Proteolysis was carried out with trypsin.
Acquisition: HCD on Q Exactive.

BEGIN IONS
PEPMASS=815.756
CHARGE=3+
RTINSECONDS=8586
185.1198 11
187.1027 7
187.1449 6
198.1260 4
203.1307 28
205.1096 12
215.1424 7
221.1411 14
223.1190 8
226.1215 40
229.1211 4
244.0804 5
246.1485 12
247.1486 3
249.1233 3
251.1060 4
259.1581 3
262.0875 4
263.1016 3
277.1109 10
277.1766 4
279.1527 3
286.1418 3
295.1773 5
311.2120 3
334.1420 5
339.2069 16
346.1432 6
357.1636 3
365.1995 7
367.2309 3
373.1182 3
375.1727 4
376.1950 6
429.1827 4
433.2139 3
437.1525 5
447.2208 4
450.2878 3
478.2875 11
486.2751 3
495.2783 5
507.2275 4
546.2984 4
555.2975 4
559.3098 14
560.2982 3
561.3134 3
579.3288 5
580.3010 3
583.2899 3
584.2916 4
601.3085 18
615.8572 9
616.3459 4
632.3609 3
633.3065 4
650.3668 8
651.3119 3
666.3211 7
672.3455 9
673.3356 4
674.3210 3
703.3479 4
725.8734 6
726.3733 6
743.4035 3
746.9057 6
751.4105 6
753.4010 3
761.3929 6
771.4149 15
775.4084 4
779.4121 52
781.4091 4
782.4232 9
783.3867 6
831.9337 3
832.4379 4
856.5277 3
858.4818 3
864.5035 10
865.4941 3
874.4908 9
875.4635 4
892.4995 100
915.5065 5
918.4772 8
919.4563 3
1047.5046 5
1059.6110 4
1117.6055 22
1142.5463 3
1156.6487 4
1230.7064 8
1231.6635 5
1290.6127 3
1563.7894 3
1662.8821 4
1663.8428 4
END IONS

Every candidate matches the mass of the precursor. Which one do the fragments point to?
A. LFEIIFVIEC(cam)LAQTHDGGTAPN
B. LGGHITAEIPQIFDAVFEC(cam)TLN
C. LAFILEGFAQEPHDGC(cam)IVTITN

LGGHITAEIPQIFDAVFEC(cam)TLN, listed as B. b and y ions that find a matching peak: 0 for A, 17 for B and 0 for C.

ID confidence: confident
Ions assigned: b9 (892.4995), b8 (779.4121), b11 (1117.6055), int(IPQ) (339.2069), b11++ (559.3098), y2 (246.1485), b5 (478.2875), a9 (864.5035), b15++ (782.4232), b12++ (615.8572), b9-H2O (874.4908), int(PQIFDA) (672.3455), b7 (650.3668), b12 (1230.7064), b4 (365.1995), b14++ (746.9057), b8-H2O (761.3929), b6 (579.3288), int(FEC(cam)) (437.1525), int(FDA) (334.1420), b10++ (495.2783), b16++ 13C (832.4379), y2-NH3 (229.1211), y4 (507.2275), b16 (1662.8821), int(C(cam)TL) (375.1727), b16++ (831.9337), a5 (450.2878), b7-H2O (632.3609), int(C(cam)TL-H2O) (357.1636), int(DAV) (286.1418), int(FDAV) (433.2139), b10-H2O++ (486.2751), b15 (1563.7894), b6-H2O (561.3134)